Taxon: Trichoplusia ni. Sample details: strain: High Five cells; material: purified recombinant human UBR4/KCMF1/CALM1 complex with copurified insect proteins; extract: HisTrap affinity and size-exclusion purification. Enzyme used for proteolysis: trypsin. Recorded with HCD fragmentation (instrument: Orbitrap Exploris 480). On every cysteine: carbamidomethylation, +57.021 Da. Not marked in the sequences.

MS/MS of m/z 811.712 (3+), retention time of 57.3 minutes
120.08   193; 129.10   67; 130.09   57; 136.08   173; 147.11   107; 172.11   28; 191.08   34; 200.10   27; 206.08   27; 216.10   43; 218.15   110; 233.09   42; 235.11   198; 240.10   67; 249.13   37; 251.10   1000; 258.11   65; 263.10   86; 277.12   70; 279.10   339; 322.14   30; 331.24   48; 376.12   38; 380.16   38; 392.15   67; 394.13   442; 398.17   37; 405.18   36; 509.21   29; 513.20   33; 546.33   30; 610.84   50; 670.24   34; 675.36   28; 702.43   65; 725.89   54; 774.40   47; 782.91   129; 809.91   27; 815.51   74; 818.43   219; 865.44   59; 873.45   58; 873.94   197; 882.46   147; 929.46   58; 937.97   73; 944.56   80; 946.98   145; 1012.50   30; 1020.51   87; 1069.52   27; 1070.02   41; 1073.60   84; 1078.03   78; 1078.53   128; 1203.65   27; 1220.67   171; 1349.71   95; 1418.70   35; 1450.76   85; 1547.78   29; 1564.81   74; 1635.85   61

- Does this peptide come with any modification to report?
  The answer is no.

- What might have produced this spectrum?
  DYDFEQANTEFEELRSQLAK (confidence 0.99)

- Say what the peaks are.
  immonium F (120.08), y1-H2O (129.10), y1-NH3 (130.09), immonium Y (136.08), y1 (147.11), int(QA-CO) (172.11), int(QA) (200.10), int(NT) (216.10), y2 (218.15), int(DF-CO) (235.11), int(EQ-H2O) (240.10), int(FE-CO) (249.13), a2 (251.10), int(EQ) (258.11), int(DF) (263.10), int(FE) (277.12), b2 (279.10), y3 (331.24), b3-H2O (376.12), int(DFE) (392.15), b3 (394.13), int(FEQ) (405.18), y5 (546.33), y10²⁺ (610.84), b5 (670.24), y11²⁺ (675.36), y6 (702.43), y12²⁺ (725.89), y13-NH3²⁺ (774.40), y13²⁺ (782.91), y14-NH3²⁺ (809.91), y7 (815.51), y14²⁺ (818.43), y15-H2O²⁺ (873.45), y15-NH3²⁺ (873.94), y15²⁺ (882.46), y16-H2O²⁺ (937.97), y8 (944.56), y16²⁺ (946.98), y17²⁺ (1020.51), y18-NH3²⁺ (1069.52), y18-NH3²⁺ 13C (1070.02), y9 (1073.60), y18²⁺ (1078.03), y18²⁺ 13C (1078.53), y10-NH3 (1203.65), y10 (1220.67), y11 (1349.71), y12 (1450.76), y13-NH3 (1547.78), y13 (1564.81), y14 (1635.85)

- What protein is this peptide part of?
  Large ribosomal subunit protein eL18 (LOC113498215, A0A7E5W030), residues 358 to 377.